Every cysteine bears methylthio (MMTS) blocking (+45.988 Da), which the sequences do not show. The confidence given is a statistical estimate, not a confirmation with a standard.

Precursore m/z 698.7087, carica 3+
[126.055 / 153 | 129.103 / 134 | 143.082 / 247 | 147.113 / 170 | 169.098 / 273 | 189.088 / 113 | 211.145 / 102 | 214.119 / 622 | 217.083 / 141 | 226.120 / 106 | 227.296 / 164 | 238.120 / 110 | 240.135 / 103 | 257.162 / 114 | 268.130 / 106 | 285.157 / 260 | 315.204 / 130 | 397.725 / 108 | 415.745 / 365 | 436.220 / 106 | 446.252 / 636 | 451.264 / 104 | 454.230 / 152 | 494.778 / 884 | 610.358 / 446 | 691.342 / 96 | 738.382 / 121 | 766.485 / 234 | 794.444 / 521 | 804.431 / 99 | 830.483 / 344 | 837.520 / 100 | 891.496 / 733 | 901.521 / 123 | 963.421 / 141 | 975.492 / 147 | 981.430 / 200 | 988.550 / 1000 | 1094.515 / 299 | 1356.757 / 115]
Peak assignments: {"415.745": "y8^2", "830.483": "y8", "1094.515": "b11", "766.485": "y8-64", "981.430": "b10", "147.113": "y1", "963.421": "b10-18", "217.083": "b2", "129.103": "y1-18", "901.521": "y9", "189.088": "a2", "451.264": "y9^2", "837.520": "y9-64"}
Proposed sequence: SETSSHPPGTIVAPM(+15.99)AGLVVK
Conf.: fairly confident, 85%
Also possible: another sequence or form (doubtful, 15%)
Modifications: oxidation on M15 | Formula: C91H152N24O30S | Calculated monoisotopic mass: 2093.0827 Da | Intensity explained: 24% | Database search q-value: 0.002 | Specificity: one end was not made by the enzyme | Order not shown by the fragments: S1-E2, T3-T10, P14-V20

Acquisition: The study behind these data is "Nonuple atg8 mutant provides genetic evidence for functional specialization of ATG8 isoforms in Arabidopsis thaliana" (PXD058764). The sample derives from Arabidopsis thaliana. Enzymatic digestion was performed using trypsin. Measured on Orbitrap Exploris 480 (HCD).